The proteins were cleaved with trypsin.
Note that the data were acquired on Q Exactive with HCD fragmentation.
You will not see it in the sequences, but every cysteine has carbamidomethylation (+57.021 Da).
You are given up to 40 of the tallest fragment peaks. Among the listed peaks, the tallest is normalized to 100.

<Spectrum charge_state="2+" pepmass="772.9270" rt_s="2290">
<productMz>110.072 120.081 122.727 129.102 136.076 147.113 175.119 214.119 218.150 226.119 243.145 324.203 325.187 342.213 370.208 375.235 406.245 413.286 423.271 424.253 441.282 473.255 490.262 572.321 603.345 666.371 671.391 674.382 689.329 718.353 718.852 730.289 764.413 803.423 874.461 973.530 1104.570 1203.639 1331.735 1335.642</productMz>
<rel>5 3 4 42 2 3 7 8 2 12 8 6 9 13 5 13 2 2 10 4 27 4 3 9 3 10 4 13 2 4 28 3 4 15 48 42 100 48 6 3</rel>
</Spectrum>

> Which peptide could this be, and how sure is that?
VNKVMVAEALDISR (confidence 99%)

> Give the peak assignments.
y(1) (175.119); y(3) (375.235); y(4) (490.262); y(5) (603.345); y(6) (674.382); y(7) (803.423); y(8) (874.461); y(9) (973.530); y(10) (1104.570); y(11) (1203.639); y(12) (1331.735); y(12)(2+) (666.371); b(2) (214.119); b(3) (342.213); b(4) (441.282); b(5) (572.321); b(6) (671.391); b(3)-H2O (324.203); b(3)-NH3 (325.187); b(4)-H2O (423.271); b(4)-NH3 (424.253); a(4) (413.286); parent-NH3(2+) (764.413); int. NK (243.145); int. NKVM (473.255)

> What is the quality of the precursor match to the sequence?
The calculated m/z comes out at 772.9269, for an error of +0.2 ppm.